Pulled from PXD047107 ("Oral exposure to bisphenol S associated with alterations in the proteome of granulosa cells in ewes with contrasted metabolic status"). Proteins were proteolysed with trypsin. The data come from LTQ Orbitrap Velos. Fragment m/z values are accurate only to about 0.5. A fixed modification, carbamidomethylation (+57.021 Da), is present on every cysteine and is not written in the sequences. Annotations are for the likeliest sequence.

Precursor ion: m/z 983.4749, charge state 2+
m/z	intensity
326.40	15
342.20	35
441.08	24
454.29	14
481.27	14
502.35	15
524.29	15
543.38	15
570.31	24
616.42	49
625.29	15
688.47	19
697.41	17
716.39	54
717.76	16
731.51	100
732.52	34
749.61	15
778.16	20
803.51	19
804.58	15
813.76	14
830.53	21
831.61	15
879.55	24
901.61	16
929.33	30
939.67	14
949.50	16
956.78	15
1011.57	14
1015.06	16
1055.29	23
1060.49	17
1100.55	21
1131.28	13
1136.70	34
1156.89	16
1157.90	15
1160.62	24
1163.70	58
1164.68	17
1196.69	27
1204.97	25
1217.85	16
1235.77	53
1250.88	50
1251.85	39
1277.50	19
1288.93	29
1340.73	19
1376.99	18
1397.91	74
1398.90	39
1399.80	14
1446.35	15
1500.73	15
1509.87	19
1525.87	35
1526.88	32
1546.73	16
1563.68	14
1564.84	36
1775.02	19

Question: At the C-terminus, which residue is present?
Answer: The residue is arginine (R).

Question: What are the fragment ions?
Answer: y6+ (731.51); y11+ (1397.91); y9+ (1163.70); b6+ (716.39); b10+ (1235.77); y10+ (1250.88); y5+ (616.42); y10+ M+1 (1251.85); y11+ M+1 (1398.90); y12+ (1525.87); b3+ (342.20); y6+ M+1 (732.52); b9+ (1136.70); y12+ M+1 (1526.88); y7+ (830.53); a6+ (688.47); b7+ (803.51); y9+ M+1 (1164.68); b13-NH3+ (1546.73); y4+ (502.35)

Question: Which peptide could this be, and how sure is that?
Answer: DPEVQFSWFVDNVEVR
Certainty: 0.99